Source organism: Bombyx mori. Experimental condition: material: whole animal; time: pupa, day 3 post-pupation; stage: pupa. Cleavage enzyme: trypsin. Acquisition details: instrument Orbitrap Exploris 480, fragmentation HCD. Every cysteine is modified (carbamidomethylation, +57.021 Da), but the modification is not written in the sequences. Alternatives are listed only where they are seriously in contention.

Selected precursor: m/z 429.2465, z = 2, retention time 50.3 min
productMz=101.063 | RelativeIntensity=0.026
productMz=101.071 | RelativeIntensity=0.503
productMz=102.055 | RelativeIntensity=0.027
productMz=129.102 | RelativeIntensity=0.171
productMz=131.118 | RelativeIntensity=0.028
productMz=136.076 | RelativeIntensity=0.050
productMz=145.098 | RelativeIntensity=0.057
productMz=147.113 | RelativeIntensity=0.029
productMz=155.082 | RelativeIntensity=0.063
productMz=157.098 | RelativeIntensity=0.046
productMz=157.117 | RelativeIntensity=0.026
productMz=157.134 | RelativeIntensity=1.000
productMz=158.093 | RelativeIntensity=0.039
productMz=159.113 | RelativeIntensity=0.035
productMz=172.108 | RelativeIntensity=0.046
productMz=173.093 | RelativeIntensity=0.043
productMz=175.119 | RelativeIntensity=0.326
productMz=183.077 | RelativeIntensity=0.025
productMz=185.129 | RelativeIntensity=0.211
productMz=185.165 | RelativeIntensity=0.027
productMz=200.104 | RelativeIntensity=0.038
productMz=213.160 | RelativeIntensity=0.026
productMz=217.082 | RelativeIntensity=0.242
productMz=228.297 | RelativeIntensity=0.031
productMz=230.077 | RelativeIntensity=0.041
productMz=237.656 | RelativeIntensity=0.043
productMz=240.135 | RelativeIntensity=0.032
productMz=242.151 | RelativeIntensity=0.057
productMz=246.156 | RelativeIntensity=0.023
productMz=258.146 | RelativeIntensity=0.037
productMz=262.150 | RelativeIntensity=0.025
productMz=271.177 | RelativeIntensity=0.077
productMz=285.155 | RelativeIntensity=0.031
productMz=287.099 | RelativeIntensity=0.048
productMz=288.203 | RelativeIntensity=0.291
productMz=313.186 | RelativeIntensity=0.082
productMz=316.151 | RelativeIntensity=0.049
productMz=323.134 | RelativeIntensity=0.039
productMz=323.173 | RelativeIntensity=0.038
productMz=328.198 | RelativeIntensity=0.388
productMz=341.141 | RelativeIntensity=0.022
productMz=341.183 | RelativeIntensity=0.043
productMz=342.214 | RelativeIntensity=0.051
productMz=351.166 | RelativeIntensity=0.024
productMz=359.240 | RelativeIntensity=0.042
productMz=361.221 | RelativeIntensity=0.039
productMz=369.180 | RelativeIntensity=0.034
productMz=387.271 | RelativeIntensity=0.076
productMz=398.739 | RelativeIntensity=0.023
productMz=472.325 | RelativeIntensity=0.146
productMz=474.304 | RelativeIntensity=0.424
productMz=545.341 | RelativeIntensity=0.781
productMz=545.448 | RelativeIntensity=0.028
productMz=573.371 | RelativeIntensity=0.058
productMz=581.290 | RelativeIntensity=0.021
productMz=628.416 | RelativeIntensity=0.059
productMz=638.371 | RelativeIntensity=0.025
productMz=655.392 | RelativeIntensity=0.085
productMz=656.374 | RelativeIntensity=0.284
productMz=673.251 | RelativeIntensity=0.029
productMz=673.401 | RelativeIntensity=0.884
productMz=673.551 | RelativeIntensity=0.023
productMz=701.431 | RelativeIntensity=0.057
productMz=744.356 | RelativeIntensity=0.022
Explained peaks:
- 175.119: y(1)
- 246.156: y(2)
- 359.240: y(3)
- 472.325: y(4)
- 628.416: y(6)
- 230.077: b(2)
- 287.099: b(3)
- 158.093: y(1)-NH3
- 342.214: y(3)-NH3
Match: DNGVLIAR
Confidence in the match: 90%
Chemical formula: C36H64N12O12 | Calculated monoisotopic mass: 856.4767 Da | Mass error: +2.1 ppm | Bond coverage: 6 of 7 | Protein match: Alanine--glyoxylate aminotransferase 2, mitochondrial (A0A8R1WNA8) | Residues whose order the peaks leave open: D1-N2
Likely co-fragmented peptide: ALQASVLR [z=2] - b(2) 185.129, y(2) 288.203, b(3) 313.186, y(3) 387.271, y(4) 474.304, y(5) 545.341, y(6) 673.401